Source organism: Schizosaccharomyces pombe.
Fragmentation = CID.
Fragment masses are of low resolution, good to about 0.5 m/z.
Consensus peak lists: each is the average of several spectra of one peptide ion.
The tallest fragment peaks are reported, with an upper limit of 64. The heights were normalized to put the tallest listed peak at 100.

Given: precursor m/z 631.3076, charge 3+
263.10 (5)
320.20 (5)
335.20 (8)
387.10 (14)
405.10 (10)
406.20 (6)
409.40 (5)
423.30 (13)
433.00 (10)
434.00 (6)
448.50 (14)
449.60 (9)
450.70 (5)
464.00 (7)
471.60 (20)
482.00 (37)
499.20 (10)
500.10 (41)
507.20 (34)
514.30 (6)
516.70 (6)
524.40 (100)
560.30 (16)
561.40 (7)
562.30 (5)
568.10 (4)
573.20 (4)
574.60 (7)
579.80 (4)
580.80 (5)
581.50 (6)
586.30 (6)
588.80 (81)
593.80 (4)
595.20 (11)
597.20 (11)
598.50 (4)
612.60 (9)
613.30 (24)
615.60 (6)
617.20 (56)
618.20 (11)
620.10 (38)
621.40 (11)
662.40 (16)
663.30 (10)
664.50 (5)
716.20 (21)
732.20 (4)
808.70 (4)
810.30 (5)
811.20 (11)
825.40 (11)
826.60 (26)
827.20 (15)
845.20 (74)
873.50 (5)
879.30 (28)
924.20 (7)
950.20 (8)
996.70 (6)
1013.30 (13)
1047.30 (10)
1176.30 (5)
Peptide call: DC[+57.0215]AHTFLPAYVPIMEK
Estimated confidence: near certain
Other possibilities: -
PTMs: carbamidomethylation on C2
Calculated mass: 1890.9008 Da
Explained intensity: 50%
Backbone bonds with an ion: 7 of 15
Protein: Probable oxygen-dependent coproporphyrinogen-III oxidase (hem13, Q9UTE2)
Location: 216-231
Species: Schizosaccharomyces pombe
Interpreted peaks: y5 = 617.20, y6 +V = 716.20, y7 +Y = 879.30, y9 +PA = 1047.30, y9++ = 524.40, y10++ +L = 580.80, b6 = 732.20, b7 +L = 845.20, b7++ = 423.30, b8++ +P = 471.60, b9 +A = 1013.30, b9++ = 507.20, b10 +Y = 1176.30, b10++ = 588.80, b15++ = 873.50, b7-H2O = 827.20, y5 isotope = 618.20